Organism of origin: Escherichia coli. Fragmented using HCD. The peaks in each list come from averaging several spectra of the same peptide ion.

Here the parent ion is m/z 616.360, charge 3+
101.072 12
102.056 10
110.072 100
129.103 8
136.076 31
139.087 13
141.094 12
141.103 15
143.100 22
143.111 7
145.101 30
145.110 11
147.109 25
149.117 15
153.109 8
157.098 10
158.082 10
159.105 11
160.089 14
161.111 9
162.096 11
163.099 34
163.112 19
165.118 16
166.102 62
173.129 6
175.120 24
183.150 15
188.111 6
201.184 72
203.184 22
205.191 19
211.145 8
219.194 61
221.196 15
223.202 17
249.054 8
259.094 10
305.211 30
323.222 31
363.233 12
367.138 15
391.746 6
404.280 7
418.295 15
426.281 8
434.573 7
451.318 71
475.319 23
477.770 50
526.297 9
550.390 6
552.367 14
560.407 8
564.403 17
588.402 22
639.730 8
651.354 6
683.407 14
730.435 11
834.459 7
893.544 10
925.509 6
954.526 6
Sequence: (itraq8)-IGIHGGDPLMTK(itraq8) (prob. 99%)
Modifications: an iTRAQ 8-plex tag on the N-terminus and an iTRAQ 8-plex tag on K12
Formula: C68[13C]14H139N21[15N]2O22S
Species: Escherichia coli
Residues whose order the peaks leave open: G6-D7
Fragment assignments: 451.318 [y1]; 552.367 [y2]; 683.407 [y3]; 893.544 [y5]; 418.295 [b1]; 475.319 [b2]; 588.402 [b3]; 363.233 [b4(2+)]; 391.746 [b5(2+)]; 954.526 [b7]; 477.770 [b7(2+)]; 526.297 [b8(2+)]; 560.407 [a3]; 367.138 [int. HGGD]; 110.072 [Imm-H]; 305.211 [intact tag]